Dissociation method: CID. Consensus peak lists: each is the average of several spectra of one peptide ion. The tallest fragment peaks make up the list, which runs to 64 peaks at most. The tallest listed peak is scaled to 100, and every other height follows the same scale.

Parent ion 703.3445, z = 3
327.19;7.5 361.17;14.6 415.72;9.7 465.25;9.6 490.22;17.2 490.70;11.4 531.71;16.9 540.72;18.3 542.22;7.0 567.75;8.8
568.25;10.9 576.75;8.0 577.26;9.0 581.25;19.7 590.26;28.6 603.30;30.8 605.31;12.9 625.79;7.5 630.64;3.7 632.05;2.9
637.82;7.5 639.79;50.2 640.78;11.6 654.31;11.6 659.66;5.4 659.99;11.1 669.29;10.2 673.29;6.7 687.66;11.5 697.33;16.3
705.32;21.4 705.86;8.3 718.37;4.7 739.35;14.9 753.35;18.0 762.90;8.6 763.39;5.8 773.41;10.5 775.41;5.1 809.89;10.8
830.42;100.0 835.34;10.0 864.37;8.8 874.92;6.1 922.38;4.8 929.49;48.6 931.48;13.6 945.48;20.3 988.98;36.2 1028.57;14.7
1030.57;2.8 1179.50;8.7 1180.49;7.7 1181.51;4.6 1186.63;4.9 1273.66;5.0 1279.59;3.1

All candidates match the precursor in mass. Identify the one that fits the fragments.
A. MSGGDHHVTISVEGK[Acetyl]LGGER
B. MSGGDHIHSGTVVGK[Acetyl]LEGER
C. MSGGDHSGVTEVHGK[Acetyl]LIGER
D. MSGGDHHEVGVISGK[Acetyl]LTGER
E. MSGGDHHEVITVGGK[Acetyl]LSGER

B
Matches (b and y ions) = 5 for A, 21 for B, 3 for C, 3 for D and 3 for E.

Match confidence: very strong, 99%
Fragment assignments: 830.42 (y7), 639.79 (b13 2+), 929.49 (y8), 988.98 (y19 2+), 603.30 (y5), 590.26 (b12 2+), 945.48 (y18 2+), 581.25 (b12-H2O 2+), 540.72 (b11 2+), 753.35 (b15 2+), 490.22 (y4), 531.71 (b11-H2O 2+), 697.33 (precursor-H2O 3+), 1028.57 (y9), 659.99 (y19 3+ isotope), 809.89 (b16 2+), 773.41 (y6), 835.34 (b8), 415.72 (y7 2+), 465.25 (y8 2+), 1179.50 (b12), 705.86 (y13 2+), 1180.49 (b12 isotope), 327.19 (int. VGK[Acetyl]), 659.66 (y19 3+), 1273.66 (y12), 1186.63 (y11), 922.38 (b9), 1181.51 (b12 2nd isotope), 630.64 (y18 3+)